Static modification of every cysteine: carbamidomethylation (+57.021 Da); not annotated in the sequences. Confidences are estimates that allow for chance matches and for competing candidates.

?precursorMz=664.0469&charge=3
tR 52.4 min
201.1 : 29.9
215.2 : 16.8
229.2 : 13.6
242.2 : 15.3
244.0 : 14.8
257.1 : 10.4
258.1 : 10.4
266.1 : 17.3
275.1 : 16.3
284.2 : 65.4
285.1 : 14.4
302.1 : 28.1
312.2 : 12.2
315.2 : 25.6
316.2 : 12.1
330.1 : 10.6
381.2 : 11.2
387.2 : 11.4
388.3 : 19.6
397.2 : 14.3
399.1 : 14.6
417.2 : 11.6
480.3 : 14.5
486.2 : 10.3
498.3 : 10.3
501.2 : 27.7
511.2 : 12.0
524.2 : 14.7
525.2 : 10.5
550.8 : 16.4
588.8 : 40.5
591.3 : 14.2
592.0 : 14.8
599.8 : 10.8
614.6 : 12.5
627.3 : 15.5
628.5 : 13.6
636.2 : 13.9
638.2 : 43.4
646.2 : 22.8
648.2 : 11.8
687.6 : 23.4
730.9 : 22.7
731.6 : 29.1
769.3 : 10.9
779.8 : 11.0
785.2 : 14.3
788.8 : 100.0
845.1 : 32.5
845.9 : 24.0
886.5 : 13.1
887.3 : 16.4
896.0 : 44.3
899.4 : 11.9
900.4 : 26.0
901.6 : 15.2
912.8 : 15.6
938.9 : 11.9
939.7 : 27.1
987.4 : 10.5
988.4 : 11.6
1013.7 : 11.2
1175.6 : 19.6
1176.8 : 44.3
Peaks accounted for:
275.1: y2+
388.3: y3+
501.2: y4+
886.5: y7+
1175.6: y10+
588.8: y10++
638.2: y11++
687.6: y12++
730.9: y13++
788.8: y14++
845.1: y15++
896.0: y16++
938.9: y17++
201.1: b2+
302.1: b3+
258.1: y2-NH3+
284.2: b3-H2O+
397.2: b4-H2O+
Best candidate: LSTLDSVVSTTTHFILKK
Est. probability: 0.99
Formula: C90H152N22O28 | Mass error: +2.1 ppm | Cleavages seen: 12 of 17 | Protein: Uncharacterized HTH-type transcriptional regulator YugG (yugG, O05236) | Location: 128-145 | Taxon: Bacillus subtilis | Precursor neutral mass: 1989.119 Da

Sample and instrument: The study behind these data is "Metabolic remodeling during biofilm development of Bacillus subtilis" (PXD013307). The sample under study is from Bacillus subtilis subsp. subtilis NCIB 3610 = ATCC 6051 = DSM 10. Sample details: strain: NCIB 3610; material: pellicle biofilm cells; time: 28 h. Peptides were generated by digestion with trypsin. Fragmented using HCD. Fragment m/z values are accurate only to about 0.5.